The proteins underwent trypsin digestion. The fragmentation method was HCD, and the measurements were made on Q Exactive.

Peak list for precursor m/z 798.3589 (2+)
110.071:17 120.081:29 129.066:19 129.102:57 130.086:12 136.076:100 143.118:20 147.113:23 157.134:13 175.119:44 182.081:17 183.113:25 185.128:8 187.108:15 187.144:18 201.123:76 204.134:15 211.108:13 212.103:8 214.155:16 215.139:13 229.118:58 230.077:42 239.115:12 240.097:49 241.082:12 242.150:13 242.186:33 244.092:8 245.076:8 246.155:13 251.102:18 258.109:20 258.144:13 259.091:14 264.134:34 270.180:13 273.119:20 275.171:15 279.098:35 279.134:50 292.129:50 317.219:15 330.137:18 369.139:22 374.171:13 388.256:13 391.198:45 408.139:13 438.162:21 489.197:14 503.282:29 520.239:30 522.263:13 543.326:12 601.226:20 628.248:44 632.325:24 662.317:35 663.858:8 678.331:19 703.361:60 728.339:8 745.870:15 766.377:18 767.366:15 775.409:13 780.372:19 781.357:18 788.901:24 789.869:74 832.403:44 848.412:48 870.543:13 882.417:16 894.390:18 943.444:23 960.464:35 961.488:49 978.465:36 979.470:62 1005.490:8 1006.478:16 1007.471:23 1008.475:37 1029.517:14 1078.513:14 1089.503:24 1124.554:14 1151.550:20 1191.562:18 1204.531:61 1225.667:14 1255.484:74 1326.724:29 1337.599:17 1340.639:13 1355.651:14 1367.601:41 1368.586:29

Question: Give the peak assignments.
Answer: 147.113 is y1; 275.171 is y2; 388.256 is y3; 503.282 is y4; 632.325 is y5; 703.361 is y6; 832.403 is y7; 960.464 is y8; 1089.503 is y9; 1204.531 is y10; 1367.601 is y11; 229.118 is b2; 129.102 is y1-H2O; 130.086 is y1-NH3; 258.144 is y2-NH3; 943.444 is y8-NH3; 211.108 is b2-H2O; 374.171 is b3-H2O; 489.197 is b4-H2O; 201.123 is a2; 408.139 is int(YDE); 136.076 is imm(Y)

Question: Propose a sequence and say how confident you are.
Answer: EVYDEQEAEDLQK
Match probability: 99%

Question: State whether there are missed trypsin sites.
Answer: The peptide contains none.

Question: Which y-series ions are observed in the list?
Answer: y1, y2, y3, y4, y5, y6, y7, y8, y9, y10 and y11.

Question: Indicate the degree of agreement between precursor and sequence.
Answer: The calculated m/z is 798.3572, so the error is +2.1 ppm.

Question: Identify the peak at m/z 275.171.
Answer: m/z: 275.171 | Ion: y2 | Description: the last 2 residues (QK), charge 1+